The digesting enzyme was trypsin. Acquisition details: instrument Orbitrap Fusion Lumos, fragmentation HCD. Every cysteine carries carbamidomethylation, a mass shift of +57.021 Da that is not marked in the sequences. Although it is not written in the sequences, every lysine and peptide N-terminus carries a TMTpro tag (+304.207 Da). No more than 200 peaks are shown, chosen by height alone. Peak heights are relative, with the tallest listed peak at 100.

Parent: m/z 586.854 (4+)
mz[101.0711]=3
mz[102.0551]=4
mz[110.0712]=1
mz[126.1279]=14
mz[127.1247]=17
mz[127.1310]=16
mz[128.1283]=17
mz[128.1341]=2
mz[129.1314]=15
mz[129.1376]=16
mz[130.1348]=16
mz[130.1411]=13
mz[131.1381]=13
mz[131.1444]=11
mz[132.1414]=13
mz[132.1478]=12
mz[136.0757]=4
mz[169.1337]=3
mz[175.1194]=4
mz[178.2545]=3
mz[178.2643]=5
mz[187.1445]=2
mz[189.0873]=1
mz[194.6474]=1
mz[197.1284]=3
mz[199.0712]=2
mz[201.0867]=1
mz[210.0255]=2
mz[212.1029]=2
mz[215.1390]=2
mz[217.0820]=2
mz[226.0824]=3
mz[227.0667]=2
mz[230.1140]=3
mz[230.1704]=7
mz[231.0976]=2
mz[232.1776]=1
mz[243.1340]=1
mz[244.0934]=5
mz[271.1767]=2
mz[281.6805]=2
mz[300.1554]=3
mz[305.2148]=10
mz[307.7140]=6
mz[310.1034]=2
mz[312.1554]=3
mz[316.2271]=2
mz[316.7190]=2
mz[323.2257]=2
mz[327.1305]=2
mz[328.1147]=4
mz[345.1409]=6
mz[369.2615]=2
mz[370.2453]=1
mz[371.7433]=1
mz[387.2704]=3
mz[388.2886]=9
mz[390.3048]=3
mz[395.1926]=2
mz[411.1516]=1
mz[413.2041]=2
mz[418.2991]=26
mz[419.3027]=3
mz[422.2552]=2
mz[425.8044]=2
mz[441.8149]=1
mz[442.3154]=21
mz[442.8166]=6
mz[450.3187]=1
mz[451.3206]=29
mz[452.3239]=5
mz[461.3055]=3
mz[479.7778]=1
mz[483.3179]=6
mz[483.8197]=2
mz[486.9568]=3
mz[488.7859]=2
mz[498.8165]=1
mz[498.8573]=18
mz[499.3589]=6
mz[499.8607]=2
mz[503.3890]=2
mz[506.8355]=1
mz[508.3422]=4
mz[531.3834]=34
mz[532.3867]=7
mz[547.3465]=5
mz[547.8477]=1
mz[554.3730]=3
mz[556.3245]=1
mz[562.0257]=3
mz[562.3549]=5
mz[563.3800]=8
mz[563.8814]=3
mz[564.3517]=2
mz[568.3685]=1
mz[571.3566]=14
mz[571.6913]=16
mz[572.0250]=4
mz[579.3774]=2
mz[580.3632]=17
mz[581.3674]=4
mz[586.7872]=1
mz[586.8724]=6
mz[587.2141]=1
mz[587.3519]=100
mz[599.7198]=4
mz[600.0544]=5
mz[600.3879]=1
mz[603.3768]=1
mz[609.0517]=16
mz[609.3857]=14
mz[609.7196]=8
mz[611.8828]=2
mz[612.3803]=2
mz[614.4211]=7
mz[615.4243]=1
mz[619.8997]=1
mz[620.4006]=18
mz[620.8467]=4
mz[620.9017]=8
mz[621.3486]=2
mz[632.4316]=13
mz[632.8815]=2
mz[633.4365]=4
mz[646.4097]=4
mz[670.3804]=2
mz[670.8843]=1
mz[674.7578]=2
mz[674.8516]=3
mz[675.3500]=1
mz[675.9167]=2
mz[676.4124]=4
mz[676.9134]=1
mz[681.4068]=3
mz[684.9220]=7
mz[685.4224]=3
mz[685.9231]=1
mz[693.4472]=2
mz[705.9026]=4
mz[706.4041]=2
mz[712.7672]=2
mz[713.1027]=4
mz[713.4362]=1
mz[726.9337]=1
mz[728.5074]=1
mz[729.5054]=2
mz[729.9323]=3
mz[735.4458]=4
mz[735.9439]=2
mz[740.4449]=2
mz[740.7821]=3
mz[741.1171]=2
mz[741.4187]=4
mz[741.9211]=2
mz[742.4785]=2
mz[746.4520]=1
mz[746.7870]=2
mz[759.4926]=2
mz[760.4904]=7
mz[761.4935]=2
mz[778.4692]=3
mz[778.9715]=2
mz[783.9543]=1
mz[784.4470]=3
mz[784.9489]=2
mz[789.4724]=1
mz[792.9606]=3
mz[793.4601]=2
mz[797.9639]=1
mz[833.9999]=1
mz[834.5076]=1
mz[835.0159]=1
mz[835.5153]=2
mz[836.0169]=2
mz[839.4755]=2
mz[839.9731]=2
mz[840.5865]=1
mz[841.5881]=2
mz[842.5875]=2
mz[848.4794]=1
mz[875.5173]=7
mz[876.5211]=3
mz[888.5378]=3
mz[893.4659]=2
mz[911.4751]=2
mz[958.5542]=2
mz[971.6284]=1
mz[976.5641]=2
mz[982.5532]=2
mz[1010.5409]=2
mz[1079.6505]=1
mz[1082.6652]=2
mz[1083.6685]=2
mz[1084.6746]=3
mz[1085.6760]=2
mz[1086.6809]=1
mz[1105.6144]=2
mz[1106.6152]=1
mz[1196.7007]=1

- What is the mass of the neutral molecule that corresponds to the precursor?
  2343.387 Da, found by subtracting 1.00728 from the m/z and multiplying the difference by 4.

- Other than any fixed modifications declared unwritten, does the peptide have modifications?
  No modification to report.

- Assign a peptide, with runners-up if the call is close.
  LITQDTENELKK
Certainty: confident, 99%

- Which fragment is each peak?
  immonium Q (101.0711), immonium E (102.0551), reporter (126.1279), reporter (127.1247), reporter (127.1310), reporter (128.1283), reporter (128.1341), reporter (129.1314), reporter (129.1376), reporter (130.1348), reporter (130.1411), reporter (131.1381), reporter (131.1444), reporter (132.1414), reporter (132.1478), internal IT-CO (187.1445), internal DT-CO (189.0873), internal IT-H2O (197.1284), internal DT-H2O (199.0712), internal TQ-H2O (212.1029), internal IT (215.1390), internal DT (217.0820), internal TQ (230.1140), internal TE (231.0976), internal EL (243.1340), internal QD (244.0934), tag ion (305.2148), internal TQD-H2O (327.1305), internal TQD (345.1409), a_1 (390.3048), b_1 (418.2991), b_1 M+1 (419.3027), y_2++ (442.3154), y_2++ M+1 (442.8166), y_1 (451.3206), y_1 M+1 (452.3239), y_3++ (498.8573), y_3++ M+1 (499.3589), y_3++ M+2 (499.8607), a_2 (503.3890), b_2 (531.3834), b_2 M+1 (532.3867), y_4-H2O++ (554.3730), y_4++ (563.3800), y_4++ M+1 (563.8814), y_5-NH3++ (611.8828), y_5-NH3++ M+1 (612.3803), b_3-H2O (614.4211), b_3-H2O M+1 (615.4243), y_5++ (620.4006), y_5++ M+1 (620.9017), b_3 (632.4316), b_3 M+1 (633.4365), y_6-H2O++ (675.9167), y_6-NH3++ (676.4124), y_6-NH3++ M+1 (676.9134), y_6++ (684.9220), y_6++ M+1 (685.4224), y_6++ M+2 (685.9231), y_7-NH3++ (726.9337), y_7++ (735.4458), y_7++ M+1 (735.9439), b_4-H2O (742.4785), b_4 (760.4904), b_4 M+1 (761.4935), y_8-H2O++ (783.9543), y_8-NH3++ (784.4470), y_8-NH3++ M+1 (784.9489), y_8++ (792.9606), y_8++ M+1 (793.4601), y_9-NH3++ (848.4794), b_5 (875.5173), b_5 M+1 (876.5211), b_6-H2O (958.5542), b_6 (976.5641), b_7 (1105.6144), b_7 M+1 (1106.6152)

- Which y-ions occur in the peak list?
  y1, y2, y3, y4, y5, y6, y7 and y8.

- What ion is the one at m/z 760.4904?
  m/z 760.4904 is due to b_4, that is, the first 4 residues (LITQ), charge 1+.

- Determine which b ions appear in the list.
  b1, b2, b3, b4, b5, b6 and b7.

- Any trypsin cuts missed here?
  The missed-cleavage count is 1, with no cut after K11.